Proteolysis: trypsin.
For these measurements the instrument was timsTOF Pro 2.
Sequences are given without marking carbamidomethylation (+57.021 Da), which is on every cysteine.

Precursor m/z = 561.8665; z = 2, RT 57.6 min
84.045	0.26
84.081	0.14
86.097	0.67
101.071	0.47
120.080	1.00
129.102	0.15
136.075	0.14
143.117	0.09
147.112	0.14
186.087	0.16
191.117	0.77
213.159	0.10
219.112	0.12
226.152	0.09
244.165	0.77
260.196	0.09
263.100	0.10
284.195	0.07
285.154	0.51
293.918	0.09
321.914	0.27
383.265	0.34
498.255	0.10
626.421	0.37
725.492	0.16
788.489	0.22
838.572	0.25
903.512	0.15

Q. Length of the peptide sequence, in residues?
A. A total of 11 residues.

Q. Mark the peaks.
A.
y1 147.112
y2 244.165
y6 626.421
y7 725.492
y8 838.572
b3 285.154
y2-H2O 226.152
a2 129.102
internal LVA 284.195
internal LVAV 383.265
imm. Q-NH3 84.045
imm. K-NH3 84.081
imm. L/I 86.097
imm. Q 101.071

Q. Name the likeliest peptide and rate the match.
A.
1) VGQLVAVIVPK	99%

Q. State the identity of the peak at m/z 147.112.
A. The peak at m/z 147.112 belongs to y1, i.e. the last residue (K), charge 1+.

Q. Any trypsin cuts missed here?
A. Zero missed sites.

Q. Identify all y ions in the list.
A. y1, y2, y6, y7 and y8.